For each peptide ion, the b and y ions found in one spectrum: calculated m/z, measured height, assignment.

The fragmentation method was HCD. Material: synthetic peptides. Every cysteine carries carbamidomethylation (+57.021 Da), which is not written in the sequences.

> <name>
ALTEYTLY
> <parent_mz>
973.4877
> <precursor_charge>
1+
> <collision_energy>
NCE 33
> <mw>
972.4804
#1 182.081(15) = y1
#2 185.128(79) = b2
#3 286.176(100) = b3
#4 295.165(49) = y2
#5 415.219(75) = b4
#6 578.282(31) = b5
#7 679.330(47) = b6
//

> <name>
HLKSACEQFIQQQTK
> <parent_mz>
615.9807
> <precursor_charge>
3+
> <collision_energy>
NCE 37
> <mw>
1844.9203
#1 147.113(31) = y1
#2 248.160(42) = y2
#3 251.150(100) = b2
#4 269.161(6) = b5(2+)
#5 316.672(2) = y5(2+)
#6 349.176(14) = b6(2+)
#7 376.219(34) = y3
#8 379.245(9) = b3
#9 413.697(24) = b7(2+)
#10 466.277(7) = b4
#11 477.727(39) = b8(2+)
#12 504.278(44) = y4
#13 537.314(10) = b5
#14 551.261(14) = b9(2+)
#15 632.336(77) = y5
#16 697.345(16) = b6
#17 745.420(94) = y6
#18 798.396(6) = y13(2+)
#19 826.388(26) = b7
#20 892.489(72) = y7
#21 954.446(24) = b8
#22 1020.547(12) = y8
#23 1101.515(14) = b9
#24 1149.590(3) = y9
#25 1214.599(3) = b10
//

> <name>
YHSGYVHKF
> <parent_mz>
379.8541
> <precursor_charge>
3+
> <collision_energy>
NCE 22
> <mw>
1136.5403
#1 166.086(7) = y1
#2 216.124(14) = y3(2+)
#3 265.658(11) = y4(2+)
#4 294.181(17) = y2
#5 301.130(54) = b2
#6 304.627(2) = b5(2+)
#7 347.190(7) = y5(2+)
#8 375.700(11) = y6(2+)
#9 388.162(3) = b3
#10 419.216(100) = y7(2+)
#11 422.690(3) = b7(2+)
#12 431.240(57) = y3
#13 445.183(13) = b4
#14 486.738(10) = b8(2+)
#15 487.746(66) = y8(2+)
#16 530.309(17) = y4
#17 608.246(50) = b5
#18 693.372(4) = y5
#19 707.315(6) = b6
#20 750.393(4) = y6
#21 837.425(3) = y7
#22 844.374(2) = b7
//

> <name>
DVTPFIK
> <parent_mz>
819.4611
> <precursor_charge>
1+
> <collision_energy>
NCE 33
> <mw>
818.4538
#1 147.113(6) = y1
#2 215.103(13) = b2
#3 260.197(26) = y2
#4 316.150(12) = b3
#5 407.265(10) = y3
#6 413.203(3) = b4
#7 504.318(100) = y4
#8 560.271(10) = b5
#9 605.366(14) = y5
#10 673.356(3) = b6
#11 704.434(4) = y6
//

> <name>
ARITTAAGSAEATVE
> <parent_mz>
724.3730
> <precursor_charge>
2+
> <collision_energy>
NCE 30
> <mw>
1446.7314
#1 148.060(52) = y1
#2 247.129(100) = y2
#3 348.177(12) = y3
#4 371.714(7) = b8(2+)
#5 415.230(29) = b9(2+)
#6 419.214(14) = y4
#7 450.749(31) = b10(2+)
#8 515.270(100) = b11(2+)
#9 543.325(10) = b5
#10 550.788(31) = b12(2+)
#11 601.312(40) = b13(2+)
#12 614.362(43) = b6
#13 685.399(62) = b7
#14 742.421(31) = b8
#15 829.453(62) = b9
#16 900.490(93) = b10
#17 1029.532(98) = b11
#18 1100.569(76) = b12
#19 1201.617(90) = b13
//